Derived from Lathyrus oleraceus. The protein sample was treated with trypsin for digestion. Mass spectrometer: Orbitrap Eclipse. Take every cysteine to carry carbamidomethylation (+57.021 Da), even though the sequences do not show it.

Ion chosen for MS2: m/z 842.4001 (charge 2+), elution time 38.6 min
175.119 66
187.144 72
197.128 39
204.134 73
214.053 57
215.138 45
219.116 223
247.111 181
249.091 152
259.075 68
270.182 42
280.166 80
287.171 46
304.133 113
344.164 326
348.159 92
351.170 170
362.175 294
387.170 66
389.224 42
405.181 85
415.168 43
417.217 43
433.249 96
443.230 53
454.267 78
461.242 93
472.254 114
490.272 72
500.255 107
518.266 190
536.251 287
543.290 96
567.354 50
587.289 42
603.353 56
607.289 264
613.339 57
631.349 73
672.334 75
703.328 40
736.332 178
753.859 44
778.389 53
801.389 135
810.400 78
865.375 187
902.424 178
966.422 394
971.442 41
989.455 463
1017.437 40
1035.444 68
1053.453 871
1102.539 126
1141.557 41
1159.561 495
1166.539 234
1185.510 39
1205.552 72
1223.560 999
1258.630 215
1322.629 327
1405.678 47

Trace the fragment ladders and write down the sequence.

Precursor record: m/z 842.4001 | charge 2+ | neutral mass 1682.786 Da.

From a start of water plus a proton (19.018), the y ions read from the C-terminal end:
y2 204.134: +185.116 = a gap that fits G + K (order open)
y3 351.170: +147.036 = M(+15.99)
y5 536.251: +185.081 = a gap that fits A + N, or G + Q (order open)
y6 607.289: +71.038 = A
y7 736.332: +129.043 = E
y8 865.375: +129.043 = E
y9 966.422: +101.047 = T
y10 1053.453: +87.031 = S
y11 1166.539: +113.086 = L/I
y12 1223.560: +57.021 = G
y13 1322.629: +99.069 = V
The gap from the last y ion to the whole peptide (MH+) is 361.16, which corresponds to a stretch that the mass alone does not identify

b ladder, read from the N-terminal end, beginning with a proton (1.007):
b2 215.138: +214.131 = a gap that fits L/I + T (order open)
b3 362.175: +147.037 = M(+15.99)
b4 461.242: +99.067 = V
b5 518.266: +57.024 = G
b6 631.349: +113.083 = L/I

Together the steps give [gap 214.131]M[Oxidation]VGLSTEEA[gap 185.081]M[Oxidation][gap 185.116], with each open stretch written as its mass. Each L may be isoleucine.

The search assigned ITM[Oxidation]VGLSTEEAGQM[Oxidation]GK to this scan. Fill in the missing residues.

The gap of 214.131 is IT, calculated 214.132.
The gap of 185.081 is GQ, calculated 185.080.
The gap of 185.116 is GK, calculated 185.116.
The peptide's calculated mass is 1682.786 Da.

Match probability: 0.99
Peaks accounted for:
ion	m/z
y12	1223.560
y10	1053.453
y12-CH4SO	1159.561
y10-CH4SO	989.455
y9	966.422
y13	1322.629
b3-H2O	344.164
b3	362.175
y5	536.251
y6	607.289
y11	1166.539
M[Oxidation]V-CO internal	219.116
y13-CH4SO	1258.630
b5	518.266
y8	865.375
M[Oxidation]V internal	247.111
y7	736.332
y9-CH4SO	902.424
y3	351.170
TM[Oxidation] internal	249.091
y11-CH4SO	1102.539
y5-CH4SO	472.254
M[Oxidation]VG internal	304.133
b5-H2O	500.255
y6-CH4SO	543.290
a4	433.249
b4	461.242
TM[Oxidation]V internal	348.159
TM[Oxidation]VG internal	405.181
precursor-CH4SO^2+	810.400
b5-CH4SO	454.267
y7-CH4SO	672.334
y2	204.134
b6	631.349
a5	490.272
a2	187.144
y10-H2O	1035.444
b6-H2O	613.339
a6	603.353
b4-H2O	443.230
b6-CH4SO	567.354
y3-CH4SO	287.171
b2	215.138
M[Oxidation]VGL internal	417.217
VGL internal	270.182
b2-H2O	197.128